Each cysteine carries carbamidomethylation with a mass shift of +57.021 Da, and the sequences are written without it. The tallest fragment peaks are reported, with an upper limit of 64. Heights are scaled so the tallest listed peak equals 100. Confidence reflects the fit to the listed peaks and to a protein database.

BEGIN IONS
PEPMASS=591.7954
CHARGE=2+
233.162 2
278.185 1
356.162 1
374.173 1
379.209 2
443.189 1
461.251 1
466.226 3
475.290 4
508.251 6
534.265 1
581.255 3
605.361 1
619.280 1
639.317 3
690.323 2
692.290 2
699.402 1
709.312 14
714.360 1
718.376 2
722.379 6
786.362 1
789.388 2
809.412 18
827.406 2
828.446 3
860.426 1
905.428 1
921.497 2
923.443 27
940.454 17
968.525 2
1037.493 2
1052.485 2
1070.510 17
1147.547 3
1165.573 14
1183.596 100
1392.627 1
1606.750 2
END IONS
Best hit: ELMSK(hib)EGFR
ID confidence: 90%
Close rivals: none in contention
Monoisotopic mass: 1181.5751 Da
Explained intensity: 20%
Cleavages seen: 5 of 8
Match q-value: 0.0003
From protein: Galactokinase (Galk1, Q9R0N0)
Position in protein: 268-276
Organism: Mus musculus
Measured neutral mass: 1181.576 Da
Labelled peaks:
ion	m/z
b3-H2O+	356.162
b3+	374.173
y3+	379.209
b4-H2O+	443.189
y4+	508.251
y5+	722.379
b6-H2O+	786.362
y6+	809.412
y7+	940.454

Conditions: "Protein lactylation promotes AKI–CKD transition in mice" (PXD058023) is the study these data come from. The sample was taken from Mus musculus. Recorded for this sample: material: kidney. The digestion used trypsin. Data acquired on timsTOF Pro. Where isotope peaks gave a fragment's charge, it was converted to its singly charged m/z.